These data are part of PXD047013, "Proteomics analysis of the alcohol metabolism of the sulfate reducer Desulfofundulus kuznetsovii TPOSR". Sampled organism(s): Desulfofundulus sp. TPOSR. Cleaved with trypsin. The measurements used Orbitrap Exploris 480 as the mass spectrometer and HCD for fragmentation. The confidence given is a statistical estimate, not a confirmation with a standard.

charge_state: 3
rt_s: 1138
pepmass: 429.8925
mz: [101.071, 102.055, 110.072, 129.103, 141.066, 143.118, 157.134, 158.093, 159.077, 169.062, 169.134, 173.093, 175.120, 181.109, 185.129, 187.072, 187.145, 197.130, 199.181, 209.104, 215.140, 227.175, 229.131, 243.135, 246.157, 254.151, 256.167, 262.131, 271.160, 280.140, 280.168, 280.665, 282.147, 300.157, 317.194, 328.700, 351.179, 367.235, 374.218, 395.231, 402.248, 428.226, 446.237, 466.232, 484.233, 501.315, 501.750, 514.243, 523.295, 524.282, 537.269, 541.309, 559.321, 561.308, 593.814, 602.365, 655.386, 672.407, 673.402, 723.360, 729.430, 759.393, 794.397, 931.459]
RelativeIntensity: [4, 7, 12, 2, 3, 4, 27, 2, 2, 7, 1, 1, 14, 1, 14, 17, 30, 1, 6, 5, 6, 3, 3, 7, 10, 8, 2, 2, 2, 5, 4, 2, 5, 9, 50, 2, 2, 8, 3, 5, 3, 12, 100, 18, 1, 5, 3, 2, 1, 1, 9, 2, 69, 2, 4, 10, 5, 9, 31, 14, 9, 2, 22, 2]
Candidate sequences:
1) TLAAHAYWQAR [very strong, 99%]
Molecular formula: C59H86N18O15
Matched intensity: 26%
Measured neutral mass: 1286.656 Da
Residues whose order the peaks leave open: Y7-W8
Fragment assignments: Imm-Q (101.071); Imm-H (110.072); y1-NH3 (158.093); y1 (175.120); a2 (187.145); b2-H2O (197.130); b2 (215.140); y2-NH3 (229.131); y2 (246.157); internal LAA (256.167); internal AAH (280.140); internal AAHA (351.179); y3 (374.218); y7^2+ (466.232); y8^2+ (501.750); y9^2+ (537.269); y10^2+ (593.814); y5 (723.360); y6 (794.397); y7 (931.459)
Probably mixed in: EGLLEAAR (2+, m/z 429.74): b2 (187.072); b3 (300.157); y3 (317.194); y4 (446.237); y5 (559.321); y6 (672.407); y7 (729.430)